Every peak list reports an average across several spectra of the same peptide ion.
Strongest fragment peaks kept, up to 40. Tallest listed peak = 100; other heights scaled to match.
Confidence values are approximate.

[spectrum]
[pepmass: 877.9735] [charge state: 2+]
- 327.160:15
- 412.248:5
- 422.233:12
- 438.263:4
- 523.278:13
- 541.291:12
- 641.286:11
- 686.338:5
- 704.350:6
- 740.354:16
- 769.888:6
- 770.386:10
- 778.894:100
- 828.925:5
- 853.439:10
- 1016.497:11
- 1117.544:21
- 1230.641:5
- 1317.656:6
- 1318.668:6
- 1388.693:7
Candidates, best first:
#1 VVPAASITYLVYEAMK (very strong)
Theoretical neutral mass: 1753.9324 Da
Bonds covered: 8 of 15
Peak labels: y_14++ (778.894), y_9 (1117.544), y_6 (740.354), int(PAAS) (327.160), int(PAASIT) (541.291), y_5 (641.286), y_8 (1016.497), y_14-NH3++ (770.386), y_7 (853.439), y_12 (1388.693), y_11 isotope (1318.668), y_14-H2O++ (769.888), y_11 (1317.656), y_12-NH3++ (686.338), b_5 (438.263)

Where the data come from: Source species: Zea mays. MS2 fragmentation method: CID.